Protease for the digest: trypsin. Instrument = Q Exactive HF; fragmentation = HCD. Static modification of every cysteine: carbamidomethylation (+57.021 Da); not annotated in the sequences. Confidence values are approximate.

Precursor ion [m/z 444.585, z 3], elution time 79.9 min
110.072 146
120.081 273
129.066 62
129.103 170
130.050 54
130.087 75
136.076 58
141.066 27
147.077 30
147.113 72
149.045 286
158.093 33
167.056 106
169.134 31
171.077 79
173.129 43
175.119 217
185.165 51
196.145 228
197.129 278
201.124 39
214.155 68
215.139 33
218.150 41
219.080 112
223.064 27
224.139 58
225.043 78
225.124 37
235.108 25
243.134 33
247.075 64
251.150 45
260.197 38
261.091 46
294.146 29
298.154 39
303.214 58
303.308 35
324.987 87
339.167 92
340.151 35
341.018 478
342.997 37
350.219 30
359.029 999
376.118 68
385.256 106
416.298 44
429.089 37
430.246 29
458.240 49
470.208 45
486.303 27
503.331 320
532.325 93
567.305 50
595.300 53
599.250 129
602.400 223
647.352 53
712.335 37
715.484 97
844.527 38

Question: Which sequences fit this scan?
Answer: QLDMELVSIKR
Probability: 99%
Not ruled out: none

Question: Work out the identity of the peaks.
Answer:
158.093 y_1-NH3
175.119 y_1
214.155 a_2
224.139 b_2-H2O
225.124 b_2-NH3
303.214 y_2
339.167 b_3-H2O
340.151 b_3-NH3
376.118 int. DME
416.298 y_3
470.208 b_4-H2O
486.303 y_4-NH3
503.331 y_4
599.250 b_5-H2O
602.400 y_5
712.335 b_6-H2O
715.484 y_6
844.527 y_7

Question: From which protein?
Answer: REST corepressor 1 (Rcor1, Q8CFE3), residues 334 to 344.

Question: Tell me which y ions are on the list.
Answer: y1, y2, y3, y4, y5, y6 and y7.